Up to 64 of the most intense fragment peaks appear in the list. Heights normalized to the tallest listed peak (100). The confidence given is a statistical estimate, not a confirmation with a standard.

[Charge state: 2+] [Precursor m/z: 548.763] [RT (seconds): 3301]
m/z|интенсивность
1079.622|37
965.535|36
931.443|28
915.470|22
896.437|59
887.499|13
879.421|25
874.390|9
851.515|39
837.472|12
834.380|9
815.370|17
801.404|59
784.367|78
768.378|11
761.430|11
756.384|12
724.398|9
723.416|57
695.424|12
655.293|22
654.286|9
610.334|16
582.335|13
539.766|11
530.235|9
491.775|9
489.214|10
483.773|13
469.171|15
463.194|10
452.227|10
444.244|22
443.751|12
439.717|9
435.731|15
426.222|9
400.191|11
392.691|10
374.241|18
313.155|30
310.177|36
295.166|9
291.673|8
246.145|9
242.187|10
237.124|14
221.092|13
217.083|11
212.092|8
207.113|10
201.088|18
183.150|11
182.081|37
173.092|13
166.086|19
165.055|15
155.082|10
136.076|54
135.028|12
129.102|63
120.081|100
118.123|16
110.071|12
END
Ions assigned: 166.086 -> y1, 313.155 -> y2, 768.378 -> y6, 896.437 -> y7, 201.088 -> b2, 784.367 -> b7, 392.691 -> b7++, 931.443 -> b8, 879.421 -> y7-NH3, 173.092 -> a2, 539.766 -> parent-H2O++, 120.081 -> imm. F
Assignment: AEQNRGQFF [95%]
PTMs: none; Molecular formula: C48H69N15O15; Monoisotopic mass: 1095.5098 Da; Backbone bonds with an ion: 4 of 8; Source protein: Protein strawberry notch homolog 2 (SBNO2, Q9Y2G9); Position in protein: 1083-1091; Species: Homo sapiens

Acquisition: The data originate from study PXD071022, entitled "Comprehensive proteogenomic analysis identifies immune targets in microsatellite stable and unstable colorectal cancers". The sample material stems from Homo sapiens. Sample details: material: primary tumor tissue (sigmoid colon); clinical group: colon adenocarcinoma; extract: HLA class I peptides (W6/32 immunoprecipitation). Protease: none. Instrument: Orbitrap Ascend.